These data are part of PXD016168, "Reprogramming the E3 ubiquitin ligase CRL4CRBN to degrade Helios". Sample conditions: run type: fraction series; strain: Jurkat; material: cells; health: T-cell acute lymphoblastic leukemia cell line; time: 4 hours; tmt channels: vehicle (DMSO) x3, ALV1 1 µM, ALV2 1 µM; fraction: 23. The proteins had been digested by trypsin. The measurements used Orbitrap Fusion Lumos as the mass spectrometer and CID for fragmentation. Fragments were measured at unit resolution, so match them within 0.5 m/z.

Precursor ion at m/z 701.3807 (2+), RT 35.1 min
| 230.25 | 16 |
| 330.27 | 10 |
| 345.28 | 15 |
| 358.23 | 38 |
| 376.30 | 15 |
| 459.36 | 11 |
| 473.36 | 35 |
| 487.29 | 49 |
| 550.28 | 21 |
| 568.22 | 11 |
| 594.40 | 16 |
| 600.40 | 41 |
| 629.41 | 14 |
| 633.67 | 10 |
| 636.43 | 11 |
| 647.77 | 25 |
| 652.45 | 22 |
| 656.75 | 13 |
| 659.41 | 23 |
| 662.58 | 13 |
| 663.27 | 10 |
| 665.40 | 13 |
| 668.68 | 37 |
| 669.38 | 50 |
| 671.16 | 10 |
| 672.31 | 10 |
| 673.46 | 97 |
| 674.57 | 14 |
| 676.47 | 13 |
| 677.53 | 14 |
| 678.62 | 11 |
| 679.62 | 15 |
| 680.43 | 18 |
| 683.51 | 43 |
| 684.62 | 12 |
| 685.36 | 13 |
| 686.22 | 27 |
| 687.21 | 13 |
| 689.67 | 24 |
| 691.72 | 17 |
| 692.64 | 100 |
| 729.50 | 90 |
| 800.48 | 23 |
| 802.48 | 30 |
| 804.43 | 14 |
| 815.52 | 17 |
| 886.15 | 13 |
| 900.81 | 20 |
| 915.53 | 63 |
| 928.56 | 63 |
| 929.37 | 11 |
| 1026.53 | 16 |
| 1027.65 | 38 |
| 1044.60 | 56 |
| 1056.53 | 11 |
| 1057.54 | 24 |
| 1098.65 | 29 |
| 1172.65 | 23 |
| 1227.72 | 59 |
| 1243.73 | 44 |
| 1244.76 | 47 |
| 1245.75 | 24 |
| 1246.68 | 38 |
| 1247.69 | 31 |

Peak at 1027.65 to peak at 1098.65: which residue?
Observed difference: 71.00. Matching residue: alanine (A). Residue mass: 71.04.

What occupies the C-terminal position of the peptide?
R, that is, arginine.

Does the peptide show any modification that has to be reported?
Yes, the peptide bears a TMT 6/10/11-plex tag on the N-terminus.

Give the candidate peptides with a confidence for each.
(tmt)-QELEAQVAER
Confidence: almost certain, 99%
Competing matches: nothing close

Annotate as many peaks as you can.
330.27 = a1, 358.23 = b1, 459.36 = a2, 487.29 = b2, 600.40 = b3, 673.46 = y6, 674.57 = y6 isotope, 692.64 = parent-H2O++, 729.50 = b4, 800.48 = b5, 802.48 = y7, 915.53 = y8, 928.56 = b6, 929.37 = b6 isotope, 1027.65 = b7, 1044.60 = y9, 1098.65 = b8, 1227.72 = b9

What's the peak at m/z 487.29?
The peak at m/z 487.29 comes from b2, that is, the first 2 residues (QE), charge 1+.